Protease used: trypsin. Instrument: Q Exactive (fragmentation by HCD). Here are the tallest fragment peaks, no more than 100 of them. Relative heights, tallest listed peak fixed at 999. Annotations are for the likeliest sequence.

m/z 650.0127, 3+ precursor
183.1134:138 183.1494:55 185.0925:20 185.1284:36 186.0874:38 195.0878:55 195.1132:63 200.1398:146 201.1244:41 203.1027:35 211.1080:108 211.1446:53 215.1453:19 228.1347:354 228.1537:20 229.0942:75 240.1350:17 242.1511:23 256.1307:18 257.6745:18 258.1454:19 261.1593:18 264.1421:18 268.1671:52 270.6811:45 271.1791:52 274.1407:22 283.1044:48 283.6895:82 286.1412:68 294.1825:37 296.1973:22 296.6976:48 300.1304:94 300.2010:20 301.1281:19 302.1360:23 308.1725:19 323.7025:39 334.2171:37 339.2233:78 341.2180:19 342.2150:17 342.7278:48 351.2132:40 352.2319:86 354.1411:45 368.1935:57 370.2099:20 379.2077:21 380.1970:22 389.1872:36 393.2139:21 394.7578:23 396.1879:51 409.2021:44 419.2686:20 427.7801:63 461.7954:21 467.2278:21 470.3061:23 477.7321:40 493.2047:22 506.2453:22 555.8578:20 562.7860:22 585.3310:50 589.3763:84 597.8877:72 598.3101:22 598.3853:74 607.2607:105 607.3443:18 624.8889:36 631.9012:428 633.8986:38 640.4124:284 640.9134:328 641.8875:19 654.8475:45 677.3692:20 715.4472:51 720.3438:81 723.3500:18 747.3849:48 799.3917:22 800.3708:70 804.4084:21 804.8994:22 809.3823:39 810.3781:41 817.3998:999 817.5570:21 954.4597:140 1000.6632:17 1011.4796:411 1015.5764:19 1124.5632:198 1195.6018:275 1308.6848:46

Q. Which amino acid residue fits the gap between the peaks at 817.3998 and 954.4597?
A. The observed gap, 137.0599, agrees with the residue mass of histidine (H), 137.0589.

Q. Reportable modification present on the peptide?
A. Yes. The peptide carries the following: carbamidomethylation on C16.

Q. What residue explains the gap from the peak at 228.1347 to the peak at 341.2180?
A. The step is 113.0833; leucine or isoleucine (L/I) has residue mass 113.0841 and matches it.

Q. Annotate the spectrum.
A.
- 607.2607: y6
- 720.3438: y7 +L
- 817.3998: y8 +P
- 409.2021: y8++
- 954.4597: y9 +H
- 477.7321: y9++
- 1011.4796: y10 +G
- 506.2453: y10++
- 1124.5632: y11 +L
- 562.7860: y11++
- 1195.6018: y12 +A
- 598.3101: y12++
- 1308.6848: y13 +I
- 654.8475: y13++
- 747.3849: y16++ +GGA
- 804.4084: y17++ +N
- 228.1347: b2 +IN
- 341.2180: b3 +L
- 799.3917: y8-H2O
- 800.3708: y8-NH3
- 211.1080: b2-NH3
- 200.1398: a2
- 183.1494: internal PL-CO
- 185.1284: internal AI
- 186.0874: internal GGA
- 195.0878: internal GH
- 211.1446: internal PL
- 229.0942: internal NGG
- 242.1511: internal GAI
- 268.1671: internal PLG
- 300.1304: internal NGGA
- 308.1725: internal LGH
- 379.2077: internal ALGH

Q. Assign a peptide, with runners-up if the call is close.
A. {"INLNGGAIALGHPLGC[Carbamidomethyl]SGAR": "99%"}

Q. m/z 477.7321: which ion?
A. That's y9++ at m/z 477.7321, in other words the last 9 residues (HPLGCSGAR), charge 2+.

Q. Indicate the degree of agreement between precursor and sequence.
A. We calculate m/z 650.0109, so the error is +2.8 ppm.